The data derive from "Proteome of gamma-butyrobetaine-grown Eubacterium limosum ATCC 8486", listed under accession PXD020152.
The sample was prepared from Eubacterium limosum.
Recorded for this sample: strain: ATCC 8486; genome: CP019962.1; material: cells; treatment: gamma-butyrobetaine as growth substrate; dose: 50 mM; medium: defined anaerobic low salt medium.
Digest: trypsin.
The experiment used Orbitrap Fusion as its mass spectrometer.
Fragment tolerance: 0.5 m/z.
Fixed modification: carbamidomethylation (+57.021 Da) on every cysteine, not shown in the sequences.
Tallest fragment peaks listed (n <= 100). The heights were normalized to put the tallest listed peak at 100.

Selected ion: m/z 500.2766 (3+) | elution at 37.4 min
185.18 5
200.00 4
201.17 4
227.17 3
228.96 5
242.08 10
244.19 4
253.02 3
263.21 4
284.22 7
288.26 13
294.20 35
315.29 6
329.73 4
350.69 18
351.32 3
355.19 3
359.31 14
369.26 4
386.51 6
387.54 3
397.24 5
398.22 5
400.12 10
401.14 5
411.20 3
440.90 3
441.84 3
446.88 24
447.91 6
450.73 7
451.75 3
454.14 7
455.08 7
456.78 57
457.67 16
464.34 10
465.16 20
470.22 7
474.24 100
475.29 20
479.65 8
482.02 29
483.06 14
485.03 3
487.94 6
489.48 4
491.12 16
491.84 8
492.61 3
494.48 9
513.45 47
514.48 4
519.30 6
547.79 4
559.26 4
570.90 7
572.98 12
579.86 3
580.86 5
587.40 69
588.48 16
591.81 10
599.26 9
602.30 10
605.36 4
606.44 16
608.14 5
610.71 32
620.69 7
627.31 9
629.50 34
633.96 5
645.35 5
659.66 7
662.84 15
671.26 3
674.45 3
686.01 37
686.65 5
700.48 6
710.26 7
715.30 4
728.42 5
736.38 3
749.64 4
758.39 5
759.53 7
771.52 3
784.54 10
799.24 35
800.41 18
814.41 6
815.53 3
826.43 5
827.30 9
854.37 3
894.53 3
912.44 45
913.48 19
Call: GAILDEEALIDALR
Reliability: near certain, 99%
Also possible: -
Error: +2.7 ppm
Matched intensity: 55%
Observed mass: 1497.808 Da
Assigned peaks:
| m/z | ion |
|---|---|
| 242.08 | b3 |
| 288.26 | y2 |
| 294.20 | y5 2+ |
| 350.69 | y6 2+ |
| 355.19 | b4 |
| 359.31 | y3 |
| 400.12 | b8 2+ |
| 450.73 | y8 2+ |
| 456.78 | b9 2+ |
| 470.22 | b5 |
| 474.24 | y4 |
| 475.29 | y4 isotope |
| 494.48 | prec-H2O 3+ |
| 513.45 | b10 2+ |
| 572.98 | y10 2+ |
| 587.40 | y5 |
| 588.48 | y5 isotope |
| 599.26 | b6 |
| 606.44 | b12 2+ |
| 629.50 | y11 2+ |
| 662.84 | b13 2+ |
| 686.01 | y12 2+ |
| 700.48 | y6 |
| 728.42 | b7 |
| 771.52 | y7 |
| 912.44 | b9 |
| 913.48 | b9 isotope |